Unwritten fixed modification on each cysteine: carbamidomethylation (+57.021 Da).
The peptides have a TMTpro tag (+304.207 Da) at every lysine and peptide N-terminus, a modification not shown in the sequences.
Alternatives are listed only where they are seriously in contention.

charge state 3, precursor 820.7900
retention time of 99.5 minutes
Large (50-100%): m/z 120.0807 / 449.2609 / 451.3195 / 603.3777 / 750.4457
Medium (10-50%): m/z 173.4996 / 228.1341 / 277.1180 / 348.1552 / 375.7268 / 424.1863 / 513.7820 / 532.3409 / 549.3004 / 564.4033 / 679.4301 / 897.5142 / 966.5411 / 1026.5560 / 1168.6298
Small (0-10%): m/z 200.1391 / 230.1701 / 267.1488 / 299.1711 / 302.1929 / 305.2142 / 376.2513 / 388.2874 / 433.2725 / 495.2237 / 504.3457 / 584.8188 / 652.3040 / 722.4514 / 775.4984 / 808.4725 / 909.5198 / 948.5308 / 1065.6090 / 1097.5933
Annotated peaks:
y1 +K	451.3195
y2 +L	564.4033
y3 +D	679.4301
y4 +E	808.4725
y5 +T	909.5198
y6 +G	966.5411
y7 +V	1065.6090
b1 +A	376.2513
b2 +G	433.2725
b3 +V	532.3409
b4 +A	603.3777
b5 +F	750.4457
b6 +F	897.5142
b7 +E	1026.5560
b8 +A	1097.5933
b9 +A	1168.6298
y6-H2O	948.5308
a3	504.3457
a5	722.4514
VQ-CO internal	200.1391
VQ internal	228.1341
FE internal	277.1180
AVQ internal	299.1711
FEA internal	348.1552
FFE internal	424.1863
AFFE internal	495.2237
Imm-F	120.0807
tag ion	305.2142
Assignment: AGVAFFEAAVQVGTEDLK [very strong]
Share of listed intensity explained: 73%
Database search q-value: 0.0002
Source protein: G-protein-signaling modulator 1 (Gpsm1, Q9R080)
Position in protein: 46-63
Protein's organism: Rattus norvegicus
Neutral mass: 2459.348 Da
Order taken from the database: V10-Q11

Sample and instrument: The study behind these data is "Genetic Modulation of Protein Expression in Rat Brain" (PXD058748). The sample was obtained from Rattus norvegicus. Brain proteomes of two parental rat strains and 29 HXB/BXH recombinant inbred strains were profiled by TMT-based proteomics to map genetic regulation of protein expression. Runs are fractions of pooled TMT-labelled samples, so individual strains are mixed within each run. Experimental condition: material: whole brain. The enzyme used for digestion was trypsin. Instrument and fragmentation method: Orbitrap Fusion, HCD.